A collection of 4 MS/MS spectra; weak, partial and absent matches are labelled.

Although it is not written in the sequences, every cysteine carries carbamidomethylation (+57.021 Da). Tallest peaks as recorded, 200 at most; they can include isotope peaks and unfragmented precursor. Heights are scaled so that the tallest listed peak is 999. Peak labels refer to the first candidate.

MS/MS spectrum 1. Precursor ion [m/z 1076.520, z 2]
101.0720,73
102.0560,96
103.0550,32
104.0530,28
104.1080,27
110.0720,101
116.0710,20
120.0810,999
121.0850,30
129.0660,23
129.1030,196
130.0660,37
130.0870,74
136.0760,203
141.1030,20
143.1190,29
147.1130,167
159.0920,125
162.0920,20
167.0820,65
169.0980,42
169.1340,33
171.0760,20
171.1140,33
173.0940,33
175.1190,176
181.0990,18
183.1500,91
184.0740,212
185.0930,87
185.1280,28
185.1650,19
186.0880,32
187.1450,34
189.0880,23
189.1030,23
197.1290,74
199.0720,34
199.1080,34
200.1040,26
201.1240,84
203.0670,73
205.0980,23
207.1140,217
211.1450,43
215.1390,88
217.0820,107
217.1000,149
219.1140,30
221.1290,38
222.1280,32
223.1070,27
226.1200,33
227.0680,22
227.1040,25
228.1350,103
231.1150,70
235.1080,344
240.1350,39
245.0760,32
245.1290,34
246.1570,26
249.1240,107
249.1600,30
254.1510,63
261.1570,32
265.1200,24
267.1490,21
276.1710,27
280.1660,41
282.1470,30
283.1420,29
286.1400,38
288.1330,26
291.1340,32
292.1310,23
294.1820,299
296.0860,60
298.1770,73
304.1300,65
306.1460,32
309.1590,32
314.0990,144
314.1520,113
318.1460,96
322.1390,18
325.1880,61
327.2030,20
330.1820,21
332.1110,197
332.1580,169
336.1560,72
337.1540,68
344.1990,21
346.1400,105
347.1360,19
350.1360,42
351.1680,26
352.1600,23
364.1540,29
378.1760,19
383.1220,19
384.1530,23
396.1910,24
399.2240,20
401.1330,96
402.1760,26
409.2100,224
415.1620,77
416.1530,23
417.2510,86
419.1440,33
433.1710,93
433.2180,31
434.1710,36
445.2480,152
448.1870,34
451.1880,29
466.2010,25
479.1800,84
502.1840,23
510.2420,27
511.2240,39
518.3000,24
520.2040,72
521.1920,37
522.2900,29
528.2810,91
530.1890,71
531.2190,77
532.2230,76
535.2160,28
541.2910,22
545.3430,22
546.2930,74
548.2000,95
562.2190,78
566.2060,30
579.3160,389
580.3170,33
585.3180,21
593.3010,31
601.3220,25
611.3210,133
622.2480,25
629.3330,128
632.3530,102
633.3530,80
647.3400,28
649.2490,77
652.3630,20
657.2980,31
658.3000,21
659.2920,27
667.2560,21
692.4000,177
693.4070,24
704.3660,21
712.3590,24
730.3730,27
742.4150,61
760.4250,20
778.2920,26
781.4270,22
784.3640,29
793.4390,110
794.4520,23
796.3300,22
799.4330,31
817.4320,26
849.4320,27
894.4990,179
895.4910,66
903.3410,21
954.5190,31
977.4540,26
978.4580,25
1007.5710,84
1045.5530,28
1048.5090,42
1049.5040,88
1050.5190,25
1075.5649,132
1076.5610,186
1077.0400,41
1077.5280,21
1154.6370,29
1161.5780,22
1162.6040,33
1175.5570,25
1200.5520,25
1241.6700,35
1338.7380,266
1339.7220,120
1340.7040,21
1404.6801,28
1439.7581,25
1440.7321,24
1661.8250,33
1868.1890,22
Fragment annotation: y1+ +K = 147.1130; y2+ +F = 294.1820; y3+ +D = 409.2100; y4+ +I = 522.2900; y5+ +G = 579.3160; y6+ +I = 692.4000; y7+ +T = 793.4390; y8+ +T = 894.4990; y9+ +I = 1007.5710; y10+ +F = 1154.6370; y11+ +S = 1241.6700; y12+ +P = 1338.7380; b2+ +FS = 235.1080; b3+ +E = 364.1540; b4+ +D = 479.1800; b5+ +S = 566.2060; y1-H2O+ = 129.1030; y1-NH3+ = 130.0870; y2-H2O+ = 276.1710; b2-H2O+ = 217.1000; b3-H2O+ = 346.1400; b5-H2O+ = 548.2000; a2+ = 207.1140; a3+ = 336.1560; internal TPS = 286.1400; internal SED-H2O = 314.0990; internal SED = 332.1110; internal DSF = 350.1360; internal IGID = 399.2240; internal SEDS = 419.1440; internal PSFI = 445.2480; internal PSFIT = 546.2930; internal PSFITT = 647.3400; immonium E = 102.0560; immonium F = 120.0810; immonium F 13C = 121.0850; y5+ 13C = 580.3170; y6+ 13C = 693.4070
Candidate: FSEDSFTPSFITTIGIDFK
ID confidence: highly likely, 90%
Other possibilities: none close
Formula: C101H146N20O32 | Species: Neurospora crassa | Observed mass: 2151.025 Da | Residues whose order the peaks leave open: F1-S2, F6-T7

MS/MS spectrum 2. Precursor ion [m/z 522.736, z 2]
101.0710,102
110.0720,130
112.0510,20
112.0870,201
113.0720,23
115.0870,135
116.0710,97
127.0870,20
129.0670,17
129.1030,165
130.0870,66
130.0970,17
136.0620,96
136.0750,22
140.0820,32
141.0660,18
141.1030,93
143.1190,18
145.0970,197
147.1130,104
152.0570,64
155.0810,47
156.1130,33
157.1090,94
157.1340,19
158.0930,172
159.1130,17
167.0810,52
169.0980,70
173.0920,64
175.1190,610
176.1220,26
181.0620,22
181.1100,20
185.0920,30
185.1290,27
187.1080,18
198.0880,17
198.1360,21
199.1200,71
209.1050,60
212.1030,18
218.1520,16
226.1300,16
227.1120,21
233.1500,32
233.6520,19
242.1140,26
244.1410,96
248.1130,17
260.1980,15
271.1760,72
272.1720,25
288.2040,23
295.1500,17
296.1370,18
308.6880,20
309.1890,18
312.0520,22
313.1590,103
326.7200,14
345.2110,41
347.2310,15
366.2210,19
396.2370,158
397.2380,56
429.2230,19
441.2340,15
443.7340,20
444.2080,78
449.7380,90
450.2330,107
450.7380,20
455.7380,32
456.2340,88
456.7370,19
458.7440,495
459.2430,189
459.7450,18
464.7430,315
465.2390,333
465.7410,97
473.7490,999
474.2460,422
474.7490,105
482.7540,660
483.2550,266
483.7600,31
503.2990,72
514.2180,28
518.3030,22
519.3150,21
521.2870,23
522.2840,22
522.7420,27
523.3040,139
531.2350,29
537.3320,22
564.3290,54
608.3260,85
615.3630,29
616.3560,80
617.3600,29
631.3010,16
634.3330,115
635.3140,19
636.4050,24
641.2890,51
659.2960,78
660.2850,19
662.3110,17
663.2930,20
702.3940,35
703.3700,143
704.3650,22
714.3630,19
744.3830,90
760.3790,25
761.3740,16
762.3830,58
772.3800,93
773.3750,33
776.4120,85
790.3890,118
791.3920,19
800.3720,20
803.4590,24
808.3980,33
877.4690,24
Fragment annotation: y1+ +R = 175.1190; y2+ +L = 288.2040; y4+ +SQ = 503.2990; y5+ +M = 634.3330; b2+ +RS = 244.1410; y1-H2O+ = 157.1090; y1-NH3+ = 158.0930; y2-NH3+ = 271.1760; y7-H3PO4+ = 790.3890; b2-H2O+ = 226.1300; b2-NH3+ = 227.1120; b3-H3PO4+ = 313.1590; b4-H3PO4+ = 444.2080; b5-H3PO4+ = 531.2350; b6-H3PO4+ = 659.2960; b7-H3PO4+ = 772.3800; parent-H3PO4++ = 473.7490; parent-NH3++ = 514.2180; immonium Q = 101.0710; immonium R-NH3 = 112.0870; y1+ 13C = 176.1220; parent-H3PO4++ 13C = 474.2460; parent-H3PO4++ 13C2 = 474.7490; y7-H3PO4+ 13C = 791.3920
Candidate: RSS[+79.9663]MSQLR
ID confidence: almost certain, 98%
Other possibilities: none close
Formula: C37H70N15O16PS | Species: Neurospora crassa | Observed mass: 1043.457 Da | Residues whose order the peaks leave open: R1-S2, S5-Q6

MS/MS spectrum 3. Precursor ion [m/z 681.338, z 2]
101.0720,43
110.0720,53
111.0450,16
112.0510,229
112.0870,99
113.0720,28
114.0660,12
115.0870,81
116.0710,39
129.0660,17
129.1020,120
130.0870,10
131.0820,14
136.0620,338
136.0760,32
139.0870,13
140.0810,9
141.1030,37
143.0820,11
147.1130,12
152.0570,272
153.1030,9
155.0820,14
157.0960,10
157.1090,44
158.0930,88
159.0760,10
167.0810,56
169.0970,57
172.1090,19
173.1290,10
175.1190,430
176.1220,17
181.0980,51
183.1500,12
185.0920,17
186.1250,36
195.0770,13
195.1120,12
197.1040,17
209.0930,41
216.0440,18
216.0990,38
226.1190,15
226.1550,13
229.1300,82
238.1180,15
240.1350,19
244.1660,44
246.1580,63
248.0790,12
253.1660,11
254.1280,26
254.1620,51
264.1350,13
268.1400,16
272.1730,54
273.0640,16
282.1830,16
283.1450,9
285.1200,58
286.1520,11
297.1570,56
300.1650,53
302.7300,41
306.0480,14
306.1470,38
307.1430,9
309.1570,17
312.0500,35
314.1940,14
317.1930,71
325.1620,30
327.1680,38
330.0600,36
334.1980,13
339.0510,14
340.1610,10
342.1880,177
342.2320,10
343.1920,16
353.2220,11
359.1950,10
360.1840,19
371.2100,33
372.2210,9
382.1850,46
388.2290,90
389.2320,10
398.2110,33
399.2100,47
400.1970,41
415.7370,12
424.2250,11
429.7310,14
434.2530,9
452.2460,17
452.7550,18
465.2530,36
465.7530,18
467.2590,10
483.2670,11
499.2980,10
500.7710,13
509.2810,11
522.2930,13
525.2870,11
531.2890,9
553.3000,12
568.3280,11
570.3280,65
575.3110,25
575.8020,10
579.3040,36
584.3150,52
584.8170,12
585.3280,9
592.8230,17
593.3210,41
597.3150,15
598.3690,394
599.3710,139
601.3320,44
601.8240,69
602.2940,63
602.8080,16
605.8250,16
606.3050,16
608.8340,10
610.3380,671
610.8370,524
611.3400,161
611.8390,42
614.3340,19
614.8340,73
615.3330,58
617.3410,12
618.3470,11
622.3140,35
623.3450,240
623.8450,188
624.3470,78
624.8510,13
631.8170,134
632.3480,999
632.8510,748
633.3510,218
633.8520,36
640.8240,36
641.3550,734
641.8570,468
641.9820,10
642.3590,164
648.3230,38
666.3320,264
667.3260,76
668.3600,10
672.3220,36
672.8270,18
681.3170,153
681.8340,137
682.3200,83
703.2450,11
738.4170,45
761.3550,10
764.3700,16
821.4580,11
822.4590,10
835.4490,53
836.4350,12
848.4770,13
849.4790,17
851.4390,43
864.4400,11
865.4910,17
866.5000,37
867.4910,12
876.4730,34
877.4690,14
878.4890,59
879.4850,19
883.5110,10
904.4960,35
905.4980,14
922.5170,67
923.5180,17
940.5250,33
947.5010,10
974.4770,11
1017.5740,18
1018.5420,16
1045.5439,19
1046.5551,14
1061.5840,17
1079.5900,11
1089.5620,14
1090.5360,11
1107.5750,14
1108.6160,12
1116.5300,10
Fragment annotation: y1+ +R = 175.1190; y2+ +A = 246.1580; y3+ +A = 317.1930; y4+ +A = 388.2290; y6+ +PI = 598.3690; b2+ +AG = 129.0660; b4+ +GR = 342.1880; b5+ +G = 399.2100; b7+ +PT = 597.3150; b12+ = 1116.5300; y1-H2O+ = 157.1090; y2-NH3+ = 229.1300; y3-NH3+ = 300.1650; y7-H3PO4++ = 334.1980; y9-H3PO4+ = 865.4910; y10-H3PO4+ = 922.5170; b4-NH3+ = 325.1620; b5-NH3+ = 382.1850; b7-H2O+ = 579.3040; b8-H3PO4+ = 666.3320; b10-H3PO4+ = 876.4730; b11-H3PO4+ = 947.5010; b12-H3PO4+ = 1018.5420; a2+ = 101.0720; a3+ = 158.0930; a4+ = 314.1940; parent-H3PO4++ = 632.3480; internal PIA = 282.1830; immonium R-NH3 = 112.0870; y1+ 13C = 176.1220; b4+ 13C = 343.1920; y4+ 13C = 389.2320; y6+ 13C = 599.3710; parent-H3PO4++ 13C = 632.8510; parent-H3PO4++ 13C2 = 633.3510; parent-H3PO4++ 13C3 = 633.8520; b10-H3PO4+ 13C = 877.4690; y10-H3PO4+ 13C = 923.5180
Candidate: AGGRGPTS[+79.9663]PIAAAR
ID confidence: highly likely, 95%
Other possibilities: AGGRGPT[+79.9663]SPIAAAR (less likely, 5%)
These differ only in where the modification sits.
Formula: C53H93N20O20P | Species: Neurospora crassa | Observed mass: 1360.661 Da | Residues whose order the peaks leave open: A1-G2, G3-R4, P6-T7, P9-I10

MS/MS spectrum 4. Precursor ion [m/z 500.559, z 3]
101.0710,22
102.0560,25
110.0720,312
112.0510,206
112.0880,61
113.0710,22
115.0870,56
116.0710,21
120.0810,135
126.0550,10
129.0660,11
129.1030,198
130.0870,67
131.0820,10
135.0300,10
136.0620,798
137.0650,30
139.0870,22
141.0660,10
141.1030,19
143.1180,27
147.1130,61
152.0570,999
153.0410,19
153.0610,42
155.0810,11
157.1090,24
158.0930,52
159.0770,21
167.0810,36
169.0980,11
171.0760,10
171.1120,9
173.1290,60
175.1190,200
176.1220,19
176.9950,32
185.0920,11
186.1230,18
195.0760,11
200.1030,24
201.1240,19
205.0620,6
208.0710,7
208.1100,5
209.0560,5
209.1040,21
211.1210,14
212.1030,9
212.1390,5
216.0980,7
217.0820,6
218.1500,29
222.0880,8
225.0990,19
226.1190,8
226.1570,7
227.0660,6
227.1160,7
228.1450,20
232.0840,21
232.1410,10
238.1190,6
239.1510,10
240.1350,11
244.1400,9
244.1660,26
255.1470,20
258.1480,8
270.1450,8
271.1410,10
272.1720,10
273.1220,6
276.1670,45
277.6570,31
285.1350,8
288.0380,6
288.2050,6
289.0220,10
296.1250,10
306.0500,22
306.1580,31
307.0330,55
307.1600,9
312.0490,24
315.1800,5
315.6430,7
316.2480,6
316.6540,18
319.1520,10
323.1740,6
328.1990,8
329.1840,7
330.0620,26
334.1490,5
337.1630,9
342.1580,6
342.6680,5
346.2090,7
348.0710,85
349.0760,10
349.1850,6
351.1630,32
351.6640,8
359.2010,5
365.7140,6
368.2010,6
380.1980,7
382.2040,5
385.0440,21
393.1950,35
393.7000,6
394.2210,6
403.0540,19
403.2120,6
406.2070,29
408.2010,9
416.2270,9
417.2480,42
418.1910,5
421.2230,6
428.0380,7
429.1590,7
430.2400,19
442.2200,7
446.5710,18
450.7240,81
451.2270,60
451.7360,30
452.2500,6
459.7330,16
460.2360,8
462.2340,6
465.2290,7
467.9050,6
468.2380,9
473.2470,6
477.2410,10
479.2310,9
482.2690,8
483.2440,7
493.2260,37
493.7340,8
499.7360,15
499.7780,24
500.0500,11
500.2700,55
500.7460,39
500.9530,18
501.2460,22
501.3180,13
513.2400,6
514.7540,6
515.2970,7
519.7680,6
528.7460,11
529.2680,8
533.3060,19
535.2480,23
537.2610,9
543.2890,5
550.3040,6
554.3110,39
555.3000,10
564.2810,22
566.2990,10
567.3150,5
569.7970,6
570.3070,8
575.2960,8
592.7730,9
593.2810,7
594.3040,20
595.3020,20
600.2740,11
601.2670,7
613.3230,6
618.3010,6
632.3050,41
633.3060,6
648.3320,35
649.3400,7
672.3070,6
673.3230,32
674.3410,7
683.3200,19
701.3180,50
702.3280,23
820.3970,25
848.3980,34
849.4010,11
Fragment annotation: y1+ +K = 147.1130; y2+ +A = 218.1500; y3+ +Q = 346.2090; y4+ +A = 417.2480; y5+ +H = 554.3110; y5++ = 277.6570; b2+ +AR = 228.1450; b3+ +S = 315.1800; b3++ = 158.0930; y1-H2O+ = 129.1030; y1-NH3+ = 130.0870; y2-NH3+ = 201.1240; y3-H2O+ = 328.1990; y3-NH3+ = 329.1840; y7-NH3++ = 393.1950; b2-NH3+ = 211.1210; b5-H2O+ = 513.2400; b6-H3PO4+ = 600.2740; b7-H3PO4+ = 701.3180; b7-H3PO4++ = 351.1630; b8-H3PO4+ = 848.3980; b9-H3PO4++ = 493.2260; b10-H3PO4++ = 528.7460; b11-H3PO4++ = 592.7730; parent-H3PO4+++ = 467.9050; internal AQA = 271.1410; internal HAQ = 337.1630; internal HAQA = 408.2010; immonium Q = 101.0710; immonium E = 102.0560; immonium H = 110.0720; immonium R-NH3 = 112.0880; immonium F = 120.0810; b7-H3PO4++ 13C = 351.6640; y7-NH3++ 13C = 393.7000; parent-H3PO4+++ 13C = 468.2380; b8-H3PO4+ 13C = 849.4010
Candidate: ARSESS[+79.9663]TFHAQAK
ID confidence: about even, 40%
Other possibilities: ARSES[+79.9663]STFHAQAK (less likely, 25%); ARSESST[+79.9663]FHAQAK (less likely, 15%); ARS[+79.9663]ESSTFHAQAK (less likely, 15%)
These differ only in where the modification sits.
Species: Neurospora crassa | Observed mass: 1498.655 Da

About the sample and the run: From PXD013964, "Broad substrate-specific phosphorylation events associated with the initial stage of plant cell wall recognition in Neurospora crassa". Sample species: Neurospora crassa. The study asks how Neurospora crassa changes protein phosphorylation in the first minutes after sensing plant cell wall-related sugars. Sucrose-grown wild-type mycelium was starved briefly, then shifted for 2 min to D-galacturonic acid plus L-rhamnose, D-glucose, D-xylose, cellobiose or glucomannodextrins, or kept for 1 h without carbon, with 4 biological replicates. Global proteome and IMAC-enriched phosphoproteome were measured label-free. Digested with trypsin. Run on Q Exactive.